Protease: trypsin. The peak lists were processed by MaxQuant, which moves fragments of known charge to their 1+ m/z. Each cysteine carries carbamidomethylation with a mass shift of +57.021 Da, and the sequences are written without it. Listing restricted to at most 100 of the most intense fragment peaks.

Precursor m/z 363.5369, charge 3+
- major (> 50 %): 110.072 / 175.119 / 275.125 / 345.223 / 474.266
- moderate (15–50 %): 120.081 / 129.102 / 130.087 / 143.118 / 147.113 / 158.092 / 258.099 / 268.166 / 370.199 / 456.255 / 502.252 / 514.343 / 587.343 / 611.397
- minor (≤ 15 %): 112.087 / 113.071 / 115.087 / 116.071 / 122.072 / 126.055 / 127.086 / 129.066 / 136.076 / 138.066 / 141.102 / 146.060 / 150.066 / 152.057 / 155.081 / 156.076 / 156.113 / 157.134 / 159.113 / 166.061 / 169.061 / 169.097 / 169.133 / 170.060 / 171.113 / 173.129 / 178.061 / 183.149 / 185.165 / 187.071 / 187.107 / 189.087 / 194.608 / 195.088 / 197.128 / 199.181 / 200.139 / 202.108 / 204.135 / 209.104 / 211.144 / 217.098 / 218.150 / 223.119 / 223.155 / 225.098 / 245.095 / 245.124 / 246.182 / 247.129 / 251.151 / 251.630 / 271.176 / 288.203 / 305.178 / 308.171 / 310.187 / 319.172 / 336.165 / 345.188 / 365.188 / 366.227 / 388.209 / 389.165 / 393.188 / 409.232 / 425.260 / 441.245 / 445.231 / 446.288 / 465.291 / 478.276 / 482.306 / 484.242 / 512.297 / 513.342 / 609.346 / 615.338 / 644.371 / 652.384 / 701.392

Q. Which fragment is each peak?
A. 110.07 Imm-H, 112.09 Imm-R-NH3, 138.07 b2++, 143.12 int LG-CO, 158.09 y1-NH3, 169.06 int EG-H2O, 171.11 int LG, 175.12 y1, 187.07 int EG, 194.61 b3++, 223.12 b4++, 223.16 int HL-CO, 247.13 a2, 251.15 int HL, 251.63 b5++, 271.18 y2-NH3, 275.13 b2, 288.20 y2, 308.17 b6++, 345.22 y3, 370.20 b3-H2O, 388.21 b3, 445.23 b4, 456.26 y4-H2O, 474.27 y4, 484.24 b5-H2O, 502.25 b5, 587.34 a6, 615.34 b6, 644.37 y6, 701.39 y7

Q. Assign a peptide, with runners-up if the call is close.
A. HHLGGIEGLR (99%)

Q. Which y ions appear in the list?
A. y1, y2, y3, y4, y6 and y7.

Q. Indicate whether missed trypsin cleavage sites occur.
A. No.

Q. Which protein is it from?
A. RdRp catalytic domain-containing protein (A0A191T7V5, Spodoptera frugiperda), residues 70 to 79.